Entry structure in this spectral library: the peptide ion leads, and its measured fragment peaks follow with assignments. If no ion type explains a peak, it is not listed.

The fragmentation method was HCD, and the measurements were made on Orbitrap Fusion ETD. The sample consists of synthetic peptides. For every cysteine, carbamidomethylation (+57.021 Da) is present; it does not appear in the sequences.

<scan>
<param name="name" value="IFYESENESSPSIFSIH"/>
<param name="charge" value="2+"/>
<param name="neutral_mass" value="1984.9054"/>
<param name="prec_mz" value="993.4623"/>
<mzs>800.431 261.159 233.165 136.076 156.077 293.113 974.497 503.261 1217.578 120.081 356.191 1433.650 887.463 424.221 283.143 1103.538 532.279 801.424 440.183 380.149 265.117 110.071 1012.436 244.094 984.462 703.378 311.139 362.134 269.161 616.342 553.256 102.055</mzs>
<intensities>100 89 67 63 56 46 46 45 39 35 34 32 31 21 19 17 11 10 10 9 9 9 8 8 8 8 8 7 7 7 7 5</intensities>
<assignment>"y7" "b2" "a2" "immonium Y" "y1" "internal-YE" "y9" "y4" "y11" "immonium F" "y3" "y13" "y8" "b3" "internal-FY-CO" "y10" "internal-PSIFS" "y7+i" "internal-FYE" "internal-YES" "internal-YE-CO" "immonium H" "b8" "internal-EN" "parent-H2O^2" "y6" "internal-FY" "internal-YES-H2O" "y2" "y5" "b4" "immonium E"</assignment>
</scan>
Assignment confidence: 99%

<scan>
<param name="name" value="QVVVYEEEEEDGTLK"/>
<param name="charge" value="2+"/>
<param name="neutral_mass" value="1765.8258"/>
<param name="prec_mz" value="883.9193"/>
<mzs>1341.552 200.139 875.417 228.134 327.203 418.266 1178.509 1539.686 1440.625 210.122 1049.456 310.177 1441.646 1050.472 136.075 874.916 147.113 309.192 533.291 129.102 662.344 130.086 101.071</mzs>
<intensities>100 97 73 71 59 51 44 43 42 40 27 27 25 20 17 17 16 16 15 14 14 10 8</intensities>
<assignment>"y11" "a2" "parent-NH3^2" "b2" "b3" "y4" "y10" "y13" "y12" "b2-H2O" "y9" "b3-NH3" "y12+i" "y9+i" "immonium Y" "parent-H2O^2" "y1" "b3-H2O" "y5" "y1-H2O" "y6" "y1-NH3" "a1"</assignment>
</scan>
Assignment confidence: 99%

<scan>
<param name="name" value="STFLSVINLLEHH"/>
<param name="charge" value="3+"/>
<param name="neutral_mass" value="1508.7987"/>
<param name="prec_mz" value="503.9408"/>
<mzs>120.081 762.388 233.165 875.472 535.263 161.092 1061.574 531.290 189.087 318.145 156.077 648.345 261.159 422.176 587.829 293.136 330.181 275.125 159.113 661.367 438.238 187.107 974.535 348.191 110.071 282.182 171.076 404.167 221.128 228.134 380.193 267.109 617.328 201.123 336.155 487.777 300.193 745.368 522.775 341.217 579.324 249.124 381.700 652.365 493.272 173.128 518.259</mzs>
<intensities>100 92 79 71 68 67 61 54 52 45 39 38 35 33 29 28 27 27 25 24 19 18 18 18 17 16 16 16 15 15 13 13 12 12 11 10 9 9 9 6 5 5 5 4 4 4 4</intensities>
<assignment>"immonium F" "y6" "internal-FL-CO" "y7" "y4" "a2" "y9" "y9^2" "b2" "b3-H2O" "y1" "y5" "internal-FL" "y3" "y10^2" "y2" "internal-FLS-H2O" "y2-H2O" "internal-SV-CO" "y11^2" "y7^2" "internal-SV" "y8" "internal-FLS" "immonium H" "internal-LSV-H2O" "b2-H2O" "y3-H2O" "internal-TF-CO" "internal-IN" "internal-LEH" "internal-EH" "b6-H2O" "internal-LS" "b3" "y8^2" "internal-LSV" "y6-NH3" "y9-NH3^2" "internal-INL" "y10-NH3^2" "internal-TF" "y6^2" "y11-H2O^2" "internal-LLEH" "internal-LS-CO" "b5-H2O"</assignment>
</scan>
Assignment confidence: 99%